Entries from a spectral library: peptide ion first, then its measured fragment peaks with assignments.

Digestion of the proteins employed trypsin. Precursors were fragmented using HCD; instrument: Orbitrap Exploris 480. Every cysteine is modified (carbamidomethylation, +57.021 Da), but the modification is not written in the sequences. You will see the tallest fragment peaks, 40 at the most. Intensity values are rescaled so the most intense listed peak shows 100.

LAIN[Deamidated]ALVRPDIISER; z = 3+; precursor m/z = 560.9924
120.080	23	?
129.102	20	?
136.076	47	?
145.061	16	?
147.113	26	?
157.134	37	a2
175.119	25	y1
183.114	14	?
185.129	31	b2
198.087	23	?
201.124	36	?
228.963	16	?
228.995	20	?
229.118	40	?
249.160	14	?
260.196	20	?
262.140	14	?
344.142	20	?
394.125	16	?
409.207	28	?
502.326	33	?
507.208	17	?
579.314	58	?
599.351	14	y10++
615.401	21	?
634.869	41	y11++
678.379	50	?
691.894	15	?
692.383	88	y12++
742.375	14	?
748.929	51	y13++
749.442	34	?
778.477	24	?
784.445	28	y14++
791.471	20	?
829.442	20	y7
893.499	60	?
906.490	36	?
977.535	16	?
1008.520	100	?
Chance of being right: 0.99

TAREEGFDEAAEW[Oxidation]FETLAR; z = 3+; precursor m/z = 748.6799
120.081	96	Imm-F
129.102	15	?
130.065	12	?
136.076	24	?
172.115	18	?
175.087	87	?
175.118	31	y1
201.087	16	int(EA)
217.137	62	?
228.980	17	?
245.077	21	int(DE)
245.131	19	?
246.159	13	y2
359.239	15	y3
453.701	22	b8++
460.289	38	y4
460.735	16	y7-H2O++
518.222	25	b9++
553.739	15	b10++
587.277	15	b5
589.331	68	y5
644.298	14	b6
736.398	100	y6
746.336	13	?
791.365	24	b7
906.394	61	b8
938.473	80	y7
1011.554	13	?
1035.436	53	b9
1049.504	15	y8-H2O
1067.515	59	y8
1104.492	16	?
1106.473	37	b10
1138.552	37	y9
1149.510	13	a11
1177.511	23	b11
1251.555	17	?
1252.562	19	?
1278.566	14	?
1306.552	54	b12
Chance of being right: 0.90

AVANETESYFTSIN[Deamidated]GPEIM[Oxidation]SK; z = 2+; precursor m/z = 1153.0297
128.171	8	?
143.118	22	a2
171.113	24	b2
186.087	13	int(AN)
234.145	11	y2
242.149	10	b3
244.093	16	int(NE)
315.129	18	int(ANE)
317.182	9	y3-CH4SO
381.183	34	y3
399.151	8	int(N[Deamidated]GPE)
416.176	8	int(ANET)
485.236	18	b5
494.267	16	y4
569.258	8	b6-NH3
656.364	10	y6-CH4SO
697.316	9	b7-H2O
713.384	43	y7-CH4SO
720.359	30	y6
777.382	100	y7
784.346	8	b8-H2O
802.360	8	b8
828.409	46	y8-CH4SO
874.398	8	y8-H2O
892.407	100	y8
941.488	8	y9-CH4SO
1005.491	23	y9
1028.528	14	y10-CH4SO
1092.523	35	y10
1129.573	18	y11-CH4SO
1135.515	10	?
1136.486	13	?
1193.568	40	y11
1276.640	19	y12-CH4SO
1340.640	37	y12
1503.703	16	y13
1526.743	12	y14-CH4SO
1590.736	21	y14
1719.786	9	y15
1820.835	11	y16
Chance of being right: 0.99